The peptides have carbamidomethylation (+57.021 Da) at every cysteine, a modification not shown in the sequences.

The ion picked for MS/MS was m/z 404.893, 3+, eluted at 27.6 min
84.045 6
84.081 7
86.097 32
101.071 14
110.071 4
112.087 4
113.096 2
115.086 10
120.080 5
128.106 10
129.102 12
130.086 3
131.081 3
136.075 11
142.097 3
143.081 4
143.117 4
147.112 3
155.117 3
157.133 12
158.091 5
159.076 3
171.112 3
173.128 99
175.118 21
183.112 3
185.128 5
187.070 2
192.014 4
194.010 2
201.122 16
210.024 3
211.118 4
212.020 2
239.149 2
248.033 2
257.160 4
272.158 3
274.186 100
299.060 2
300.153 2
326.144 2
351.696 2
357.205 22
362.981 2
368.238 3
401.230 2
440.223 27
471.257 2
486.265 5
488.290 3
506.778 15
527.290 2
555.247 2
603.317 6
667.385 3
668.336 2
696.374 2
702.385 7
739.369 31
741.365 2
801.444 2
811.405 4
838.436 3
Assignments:
86.10 → L/I immonium
112.09 → R-NH3 immonium
143.12 → internal VA-CO
157.13 → internal AL-CO
158.09 → y1-NH3
159.08 → internal DA-CO
171.11 → internal VA
173.13 → a2
175.12 → y1
183.11 → b2-H2O
185.13 → internal AL
187.07 → internal DA
201.12 → b2
257.16 → y2-NH3
272.16 → b3
274.19 → y2
300.15 → internal ALD
357.21 → y6++
440.22 → internal DARP
471.26 → y8++
486.27 → y4
506.78 → y9++
696.37 → y6-NH3
811.41 → y7-NH3
Match: TVALDARPDVR
ID confidence: confident, 99%
Not ruled out: none in contention
Modified residues: none | Formula: C51H89N17O17 | Matched intensity: 67% | Bonds covered: 6 of 10 | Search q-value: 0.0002 | Source protein: Putative Outer membrane protein TolC (NITMOv2_2412, A0A0K2GDZ7) | Taxon: Nitrospira moscoviensis | Measured neutral mass: 1211.657 Da | Order taken from the database: T1-V2, L4-D5, A6-R7, P8-D9

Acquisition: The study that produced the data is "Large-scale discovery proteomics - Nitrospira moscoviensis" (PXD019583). Sample organism: Nitrospira moscoviensis. Sample conditions: run type: fraction series; strain: M-1; genome: NZ_CP011801.1; material: cells; medium: NOB mineral salts medium with nitrite; setting: membrane bioreactor, steady state; extract: soluble protein fraction, high pH reversed-phase fractionated; fraction: high pH fraction 3. Protease for the digest: trypsin. Data acquired on Q Exactive.